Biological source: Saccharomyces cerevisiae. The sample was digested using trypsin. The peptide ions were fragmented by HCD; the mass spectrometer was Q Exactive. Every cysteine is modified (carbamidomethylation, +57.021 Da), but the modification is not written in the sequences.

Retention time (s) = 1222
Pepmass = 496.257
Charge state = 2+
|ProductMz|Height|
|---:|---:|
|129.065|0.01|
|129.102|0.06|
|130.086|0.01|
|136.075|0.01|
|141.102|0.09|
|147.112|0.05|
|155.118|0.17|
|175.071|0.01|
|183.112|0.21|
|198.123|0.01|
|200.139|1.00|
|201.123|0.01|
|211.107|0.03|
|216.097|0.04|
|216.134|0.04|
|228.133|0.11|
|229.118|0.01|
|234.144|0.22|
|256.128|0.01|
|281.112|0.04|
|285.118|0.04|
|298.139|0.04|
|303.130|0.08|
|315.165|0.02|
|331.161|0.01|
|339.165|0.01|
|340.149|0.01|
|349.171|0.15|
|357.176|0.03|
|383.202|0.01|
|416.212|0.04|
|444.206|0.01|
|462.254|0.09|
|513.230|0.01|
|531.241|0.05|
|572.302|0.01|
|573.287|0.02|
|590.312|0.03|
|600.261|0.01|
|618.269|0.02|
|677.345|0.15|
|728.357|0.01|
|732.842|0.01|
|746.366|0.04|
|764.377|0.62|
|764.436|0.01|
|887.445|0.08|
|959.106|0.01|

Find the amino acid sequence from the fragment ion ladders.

For the precursor at m/z 496.257 in charge state 2+, the neutral mass is 990.499 Da.

y series from the C-terminal end, starting value H2O + H+ (19.018):
y1 147.112: +128.094 = K
y2 234.144: +87.032 = S
y3 349.171: +115.027 = D
y4 462.254: +113.083 = L/I
y5 590.312: +128.058 = Q
y6 677.345: +87.033 = S
y7 764.377: +87.032 = S
Step from the final y ion to the whole peptide (MH+): 227.13 = a gap, perhaps A + R, or L/I + N, or Q + V

From a start of one proton (1.007), the b ions read from the N-terminal end:
b2 228.133: +227.126 = a gap, perhaps A + R, or L/I + N, or Q + V
b3 315.165: +87.032 = S

These steps get as far as <gap 227.126>SSQLDSK, leaving the gaps open. I and L are not distinguished.

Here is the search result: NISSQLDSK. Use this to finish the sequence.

227.126 = NI (calculated 227.127)
Calculated mass 990.498 Da; observed 990.499 Da.

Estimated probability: 99%
Assigned peaks:
y1-H2O: 129.102
y1-NH3: 130.086
y1: 147.112
internal SS: 175.071
internal IS-H2O: 183.112
a2: 200.139
internal IS: 201.123
b2-NH3: 211.107
internal SQ: 216.097
y2-H2O: 216.134
b2: 228.133
internal LD: 229.118
y2: 234.144
internal SSQ-H2O: 285.118
b3-NH3: 298.139
internal SSQ: 303.130
b3: 315.165
y3-H2O: 331.161
y3: 349.171
internal QLD: 357.176
internal ISSQ: 416.212
internal SQLD: 444.206
y4: 462.254
b5-NH3: 513.230
y5-H2O: 572.302
y5-NH3: 573.287
y5: 590.312
y6: 677.345
y7-H2O: 746.366
y7: 764.377